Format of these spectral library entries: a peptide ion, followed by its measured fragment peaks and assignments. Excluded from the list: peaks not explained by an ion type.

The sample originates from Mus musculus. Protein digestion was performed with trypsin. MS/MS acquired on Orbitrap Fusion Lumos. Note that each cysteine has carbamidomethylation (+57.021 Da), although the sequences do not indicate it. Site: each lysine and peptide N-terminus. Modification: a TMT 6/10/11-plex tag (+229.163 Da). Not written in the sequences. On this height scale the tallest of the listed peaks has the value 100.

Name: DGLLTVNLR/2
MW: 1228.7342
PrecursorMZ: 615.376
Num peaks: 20
158.093 22 y1-NH3
175.120 100 y1
199.181 52 int LL-CO
227.176 19 int LL
230.171 89 tag ion
271.177 21 y2-NH3
288.204 13 y2
345.198 29 b1
385.221 16 y3-NH3
402.220 20 b2
487.309 23 a3
515.304 56 b3
610.378 45 b4-H2O
628.388 51 b4
711.426 31 b5-H2O
715.448 12 y6
729.437 63 b5
828.507 15 b6
885.553 77 y8
942.547 25 b7
Probability correct: 0.99

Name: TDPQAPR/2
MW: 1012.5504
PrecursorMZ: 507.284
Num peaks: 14
158.093 14 y1-NH3
175.119 46 y1
226.119 8 int PQ
230.171 51 tag ion
255.146 19 y2-NH3
272.172 8 y2
297.157 8 int PQA
326.183 8 y3-NH3
331.219 12 b1
446.246 66 b2
568.321 100 y5
671.357 13 b4
714.400 6 a5
742.395 5 b5
Probability correct: 0.98

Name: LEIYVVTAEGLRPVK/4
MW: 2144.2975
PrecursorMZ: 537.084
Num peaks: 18
136.076 77 imm Y
201.124 11 int VT
230.171 52 tag ion
315.260 12 a1
343.255 20 b1
376.277 69 y1
449.806 44 y6^2
472.298 85 b2
514.328 32 y7^2
549.846 35 y8^2
557.387 18 a3
572.398 43 y3
585.382 98 b3
600.370 88 y9^2
649.904 45 y10^2
720.450 15 a4
748.446 100 b4
847.514 39 b5
Probability correct: 0.98

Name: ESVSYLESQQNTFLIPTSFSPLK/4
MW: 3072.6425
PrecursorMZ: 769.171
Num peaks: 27
120.081 50 imm F
136.076 35 imm Y
157.097 14 int SP-CO
167.082 23 int SP-H2O
185.093 28 int SP
216.098 12 int SQ
230.171 74 tag ion
243.135 14 int LE
249.123 10 int TF
293.710 29 y3^2
376.276 75 y1
489.360 34 y2
545.315 32 b3
586.414 100 y3
614.335 24 b4-H2O
632.346 51 b4
673.445 35 y4
767.415 14 a5
777.401 17 b5-H2O
795.410 77 b5
908.494 41 b6
1037.536 52 b7
1105.644 25 y8
1106.560 13 b8-H2O
1107.565 13 b8-H2O isotope
1124.572 12 b8
1380.686 12 b10
Probability correct: 0.99

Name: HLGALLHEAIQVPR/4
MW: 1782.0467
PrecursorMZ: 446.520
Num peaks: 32
158.093 14 y1-NH3
175.119 61 y1
184.119 17 b1^2
230.171 90 tag ion
242.150 22 int IQ
251.151 11 int LH
255.146 59 y2-NH3
267.109 17 int HE
269.171 36 b3^2
272.172 61 y2
304.690 44 b4^2
313.188 15 int AIQ
339.235 28 a1
361.232 31 b5^2
367.230 100 b1
371.241 20 y3
480.314 14 b2
482.273 17 y4-NH3
486.304 11 b7^2
499.300 33 y4
537.335 26 b3
550.826 12 b8^2
551.327 14 b8^2 isotope
580.378 15 a4
608.373 88 b4
612.384 24 y5
683.421 34 y6
693.462 11 a5
721.457 69 b5
812.463 28 y7
834.541 43 b6
949.522 11 y8
Probability correct: 0.99